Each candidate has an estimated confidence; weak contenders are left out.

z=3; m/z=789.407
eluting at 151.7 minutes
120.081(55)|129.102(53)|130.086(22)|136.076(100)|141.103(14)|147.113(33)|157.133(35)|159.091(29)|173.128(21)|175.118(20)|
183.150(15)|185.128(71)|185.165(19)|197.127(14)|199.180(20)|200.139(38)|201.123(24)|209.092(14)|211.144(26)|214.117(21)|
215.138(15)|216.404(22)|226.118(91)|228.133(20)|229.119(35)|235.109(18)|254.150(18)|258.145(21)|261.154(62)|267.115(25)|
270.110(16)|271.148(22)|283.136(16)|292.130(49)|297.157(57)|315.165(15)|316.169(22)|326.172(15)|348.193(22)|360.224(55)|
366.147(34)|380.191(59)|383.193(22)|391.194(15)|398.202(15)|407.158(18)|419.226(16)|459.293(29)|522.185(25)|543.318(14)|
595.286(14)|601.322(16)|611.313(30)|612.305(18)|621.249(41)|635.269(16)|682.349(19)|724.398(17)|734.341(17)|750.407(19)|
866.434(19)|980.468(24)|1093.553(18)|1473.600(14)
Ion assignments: 147.113 -> y1+, 261.154 -> y2+, 360.224 -> y3+, 459.293 -> y4+, 750.407 -> y6+, 980.468 -> y8+, 1093.553 -> y9+, 185.128 -> b2+, 316.169 -> b3+, 129.102 -> y1-H2O+, 130.086 -> y1-NH3+, 157.133 -> a2+, 297.157 -> internal APQ, 315.165 -> internal TVN, 366.147 -> internal AMY, 398.202 -> internal PQAT, 407.158 -> internal DYQ, 522.185 -> internal DDYQ, 611.313 -> internal PQATVN, 136.076 -> immonium Y
Matches:
1. LAMYAPQATVNIIDDYQVVNK	90%
Elemental formula: C106H168N26O33S
Calculated monoisotopic mass: 2365.1988 Da
Intensity explained: 41%
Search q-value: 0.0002
Source protein: Aspartate carbamoyltransferase regulatory chain (pyrI, B4F2M1)
Residues: 74-94
Protein's organism: Proteus mirabilis
Measured neutral mass: 2365.199 Da

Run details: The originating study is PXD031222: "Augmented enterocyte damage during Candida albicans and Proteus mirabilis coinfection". The study's record names Candida albicans and Proteus mirabilis HI4320. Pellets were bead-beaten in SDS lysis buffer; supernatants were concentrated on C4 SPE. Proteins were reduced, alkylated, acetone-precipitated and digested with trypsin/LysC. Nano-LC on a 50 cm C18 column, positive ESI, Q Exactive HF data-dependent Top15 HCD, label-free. Sample conditions: strain: HI4320; medium: KBM cell culture medium; treatment: none (unconditioned medium); time: 5 h. The digestion used trypsin. Analysis was carried out on Q Exactive HF.